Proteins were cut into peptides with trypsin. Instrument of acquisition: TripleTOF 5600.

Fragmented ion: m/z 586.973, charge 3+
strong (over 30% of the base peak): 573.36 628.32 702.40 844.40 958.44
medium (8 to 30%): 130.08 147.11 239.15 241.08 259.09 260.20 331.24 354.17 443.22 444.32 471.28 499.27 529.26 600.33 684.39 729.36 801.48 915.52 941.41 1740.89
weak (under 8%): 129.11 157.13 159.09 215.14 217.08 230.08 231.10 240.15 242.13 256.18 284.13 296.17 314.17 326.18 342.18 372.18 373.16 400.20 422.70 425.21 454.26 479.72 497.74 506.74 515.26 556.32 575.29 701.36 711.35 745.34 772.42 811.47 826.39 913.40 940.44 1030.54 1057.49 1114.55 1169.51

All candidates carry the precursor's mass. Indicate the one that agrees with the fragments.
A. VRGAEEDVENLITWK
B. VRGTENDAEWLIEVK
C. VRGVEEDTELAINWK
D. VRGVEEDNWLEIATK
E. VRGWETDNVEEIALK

E, i.e. VRGWETDNVEEIALK. The number of matched b and y ions is 2 for A, 2 for B, 2 for C, 2 for D and 19 for E.

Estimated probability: 0.99
Marked peaks: y6 (702.40), b8 (958.44), b7 (844.40), b5 (628.32), y5 (573.36), b4 (499.27), y3 (331.24), b2-NH3 (239.15), a4 (471.28), a5 (600.33), y8 (915.52), y7 (801.48), internal EE (259.09), y4 (444.32), b8-NH3 (941.41), y2 (260.20), internal EEI-H2O (354.17), y6-H2O (684.39), internal EE-H2O (241.08), b9 2+ (529.26), y1 (147.11), b6 (729.36), internal EEIA (443.22), y9 (1030.54), internal DN (230.08), b6-H2O (711.35), b8-H2O (940.44), internal EIA (314.17), internal EEI (372.18), b2 (256.18), b8 2+ (479.72), b3-NH3 (296.17), b7 2+ (422.70), b7-H2O (826.39), internal ET (231.10), Imm-W (159.09), b9 (1057.49), y10-NH3 (1114.55), b10-NH3 (1169.51)